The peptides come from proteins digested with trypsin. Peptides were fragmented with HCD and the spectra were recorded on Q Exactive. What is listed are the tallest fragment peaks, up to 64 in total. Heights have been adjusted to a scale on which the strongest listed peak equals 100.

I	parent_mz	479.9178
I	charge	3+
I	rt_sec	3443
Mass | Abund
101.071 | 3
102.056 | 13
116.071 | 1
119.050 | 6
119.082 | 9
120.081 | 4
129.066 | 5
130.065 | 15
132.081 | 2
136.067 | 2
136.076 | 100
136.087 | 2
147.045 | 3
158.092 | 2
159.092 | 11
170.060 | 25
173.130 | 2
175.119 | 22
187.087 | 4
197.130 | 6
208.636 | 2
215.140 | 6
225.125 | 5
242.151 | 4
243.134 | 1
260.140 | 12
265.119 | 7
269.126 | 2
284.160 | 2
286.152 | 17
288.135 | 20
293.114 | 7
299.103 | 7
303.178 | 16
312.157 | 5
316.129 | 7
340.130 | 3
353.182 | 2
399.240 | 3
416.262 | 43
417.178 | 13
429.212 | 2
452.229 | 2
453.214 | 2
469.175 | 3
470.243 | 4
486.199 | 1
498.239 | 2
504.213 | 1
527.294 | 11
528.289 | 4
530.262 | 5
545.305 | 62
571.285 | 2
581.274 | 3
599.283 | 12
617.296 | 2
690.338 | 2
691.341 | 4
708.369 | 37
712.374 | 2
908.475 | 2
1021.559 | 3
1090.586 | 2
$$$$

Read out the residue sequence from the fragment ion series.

The precursor ion at m/z 479.9178 carries charge 3+, so its neutral mass is 1436.732 Da.

Series: y; read from: C-terminus; start: water plus a proton (19.018):
y1 175.119: +156.101 = R
y2 303.178: +128.059 = Q
y3 416.262: +113.084 = L/I
y4 545.305: +129.043 = E
y5 708.369: +163.064 = Y
Between the last y ion and the whole peptide (MH+): 729.37 = unidentified residues

The b series goes from the N-terminus, and its starting value is a proton (1.007):
b2 288.135: +287.128 = maybe M + R, or T + W; order not shown
b3 417.178: +129.043 = E
b4 530.262: +113.084 = L/I
b5 617.296: +87.034 = S

Across the two ladders, b 617.296 to the complement of y 708.369: 113.08 = L/I

Together the steps give <gap 287.128>ELSLYELQR, with each open stretch written as its mass. L stands for leucine or isoleucine, which have the same mass.

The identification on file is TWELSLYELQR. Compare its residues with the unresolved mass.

Gap 287.128 -> TW (287.127)
Whole peptide: calculated 1436.730 Da, measured 1436.732.

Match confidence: very high
Interpreted peaks: 175.119 y1, 303.178 y2, 416.262 y3, 208.636 y3²⁺, 545.305 y4, 708.369 y5, 288.135 b2, 417.178 b3, 530.262 b4, 617.296 b5, 158.092 y1-NH3, 286.152 y2-NH3, 399.240 y3-NH3, 527.294 y4-H2O, 691.341 y5-NH3, 599.283 b5-H2O, 712.374 b6-H2O, 260.140 a2, 215.140 internal EL-CO, 225.125 internal EL-H2O, 242.151 internal LQ, 243.134 internal EL, 265.119 internal YE-CO, 293.114 internal YE, 316.129 internal WE, 429.212 internal WEL, 101.071 imm. Q, 102.056 imm. E, 136.076 imm. Y, 159.092 imm. W